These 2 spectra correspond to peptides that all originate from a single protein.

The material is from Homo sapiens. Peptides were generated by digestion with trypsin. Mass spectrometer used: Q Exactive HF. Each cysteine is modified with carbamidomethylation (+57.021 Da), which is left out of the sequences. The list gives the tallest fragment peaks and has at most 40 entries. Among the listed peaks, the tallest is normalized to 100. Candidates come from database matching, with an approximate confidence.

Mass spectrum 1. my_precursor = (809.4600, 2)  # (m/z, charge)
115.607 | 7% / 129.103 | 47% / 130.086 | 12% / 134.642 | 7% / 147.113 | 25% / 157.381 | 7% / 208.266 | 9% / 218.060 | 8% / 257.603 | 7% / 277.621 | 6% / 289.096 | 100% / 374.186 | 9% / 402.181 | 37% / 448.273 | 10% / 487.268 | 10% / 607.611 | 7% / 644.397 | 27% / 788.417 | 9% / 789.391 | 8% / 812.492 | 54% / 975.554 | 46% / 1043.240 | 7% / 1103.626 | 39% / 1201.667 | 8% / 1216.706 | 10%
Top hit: CGALLKYPAPVTSLK
Probability correct: 90%
Labelled peaks:
289.10 b3
812.49 y8
129.10 y1-H2O
975.55 y9
1103.63 y10
402.18 b4
644.40 y6
147.11 y1
130.09 y1-NH3
448.27 y4
374.19 a4
788.42 b7-H2O
789.39 b7-NH3
218.06 b2

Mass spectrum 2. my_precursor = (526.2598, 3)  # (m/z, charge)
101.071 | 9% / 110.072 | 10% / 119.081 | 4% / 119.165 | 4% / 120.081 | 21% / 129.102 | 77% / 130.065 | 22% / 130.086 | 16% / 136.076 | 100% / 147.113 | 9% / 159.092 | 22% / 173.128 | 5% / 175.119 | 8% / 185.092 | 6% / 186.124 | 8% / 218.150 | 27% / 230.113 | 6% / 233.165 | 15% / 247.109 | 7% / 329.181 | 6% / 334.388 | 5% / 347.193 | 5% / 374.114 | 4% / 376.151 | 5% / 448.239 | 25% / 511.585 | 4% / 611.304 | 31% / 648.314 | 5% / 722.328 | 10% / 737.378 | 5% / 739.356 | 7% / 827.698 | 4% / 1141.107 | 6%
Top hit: YGKWTTTQYTEAK
Probability correct: 99%
Labelled peaks:
136.08 imm(Y)
129.10 y1-H2O
611.30 y5
218.15 y2
448.24 y4
159.09 imm(W)
130.09 y1-NH3
722.33 y6-NH3
101.07 imm(Q)
147.11 y1
186.12 internal-GK
739.36 y6
230.11 internal-TQ
329.18 y3-H2O
347.19 y3

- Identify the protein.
  Dimethylglycine dehydrogenase, mitochondrial (DMGDH, Q9UI17).

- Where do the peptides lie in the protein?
  CGALLKYPAPVTSLK (209-223), YGKWTTTQYTEAK (432-444).

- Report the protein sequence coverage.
  28 out of 866 residues (3%).